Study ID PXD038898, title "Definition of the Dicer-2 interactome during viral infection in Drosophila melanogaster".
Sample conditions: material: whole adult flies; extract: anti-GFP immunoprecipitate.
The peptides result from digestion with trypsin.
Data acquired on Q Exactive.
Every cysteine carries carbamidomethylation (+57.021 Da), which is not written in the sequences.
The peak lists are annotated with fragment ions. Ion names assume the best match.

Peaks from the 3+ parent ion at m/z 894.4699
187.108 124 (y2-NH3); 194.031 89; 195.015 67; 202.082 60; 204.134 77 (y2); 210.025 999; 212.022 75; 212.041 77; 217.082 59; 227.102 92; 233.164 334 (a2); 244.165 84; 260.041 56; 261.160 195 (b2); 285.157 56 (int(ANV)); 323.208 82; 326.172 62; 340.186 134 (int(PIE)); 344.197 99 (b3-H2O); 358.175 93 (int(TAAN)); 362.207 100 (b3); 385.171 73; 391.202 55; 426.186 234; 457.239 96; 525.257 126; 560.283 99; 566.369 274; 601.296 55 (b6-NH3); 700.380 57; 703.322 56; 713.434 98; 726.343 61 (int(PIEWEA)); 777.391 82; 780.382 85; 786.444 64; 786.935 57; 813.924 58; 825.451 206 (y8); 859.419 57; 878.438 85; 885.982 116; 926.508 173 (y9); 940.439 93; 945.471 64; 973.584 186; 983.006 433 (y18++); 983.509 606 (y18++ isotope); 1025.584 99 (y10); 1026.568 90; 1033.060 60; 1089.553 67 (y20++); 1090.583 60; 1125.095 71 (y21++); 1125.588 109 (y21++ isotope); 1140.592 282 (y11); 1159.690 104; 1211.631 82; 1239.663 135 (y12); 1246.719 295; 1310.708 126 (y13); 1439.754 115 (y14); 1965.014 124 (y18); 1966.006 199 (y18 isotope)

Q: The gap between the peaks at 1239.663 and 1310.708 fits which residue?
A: Gap: 71.045 | Match: alanine (A) | Residue mass: 71.037

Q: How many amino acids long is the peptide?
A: A total of 25 residues.

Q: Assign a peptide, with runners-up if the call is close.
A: IFTAANVPIEWEAVDVTPVRGPDGK (confidence 0.99)

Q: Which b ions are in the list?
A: b2 and b3.